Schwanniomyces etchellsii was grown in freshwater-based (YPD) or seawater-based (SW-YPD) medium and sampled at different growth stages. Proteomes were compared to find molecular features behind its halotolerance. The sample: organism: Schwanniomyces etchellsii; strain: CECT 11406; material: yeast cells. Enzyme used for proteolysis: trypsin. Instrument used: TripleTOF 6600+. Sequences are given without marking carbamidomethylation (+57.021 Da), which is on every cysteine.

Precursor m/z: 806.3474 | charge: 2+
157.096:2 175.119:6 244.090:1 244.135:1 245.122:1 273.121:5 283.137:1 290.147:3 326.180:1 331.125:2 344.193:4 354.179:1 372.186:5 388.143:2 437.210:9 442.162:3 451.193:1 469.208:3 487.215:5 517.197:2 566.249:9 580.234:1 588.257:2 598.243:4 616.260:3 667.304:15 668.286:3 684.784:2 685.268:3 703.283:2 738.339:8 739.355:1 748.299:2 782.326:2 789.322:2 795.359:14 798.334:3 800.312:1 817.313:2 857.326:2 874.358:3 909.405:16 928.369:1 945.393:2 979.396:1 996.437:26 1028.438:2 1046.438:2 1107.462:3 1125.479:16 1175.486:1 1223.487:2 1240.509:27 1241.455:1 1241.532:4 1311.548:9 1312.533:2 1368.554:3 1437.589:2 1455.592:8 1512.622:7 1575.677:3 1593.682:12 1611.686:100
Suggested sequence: VGSGADESNGATEFDR - 0.99
Modifications: none
Elemental formula: C64H98N20O29
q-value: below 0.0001
Precursor neutral mass: 1610.680 Da
Ions assigned:
ion	m/z
b2	157.096
y1	175.119
int. GAD	244.090
y2-NH3	273.121
b4-H2O	283.137
y2	290.147
int. ESN	331.125
a5	344.193
b5-H2O	354.179
b5	372.186
int. ESNG	388.143
y3	437.210
b6-H2O	469.208
b6	487.215
y4	566.249
a7	588.257
b7-H2O	598.243
b7	616.260
y5	667.304
y13++	684.784
b8-H2O	685.268
b8	703.283
y6	738.339
y15-NH3++	748.299
y7	795.359
b9-NH3	800.312
b10-NH3	857.326
b10	874.358
y8	909.405
b11-NH3	928.369
b11	945.393
y9-NH3	979.396
y9	996.437
b12-H2O	1028.438
b12	1046.438
y10-H2O	1107.462
y10	1125.479
b13	1175.486
y11-NH3	1223.487
y11	1240.509
y12	1311.548
y13	1368.554
b15	1437.589
y14	1455.592
y15	1512.622
p	1611.686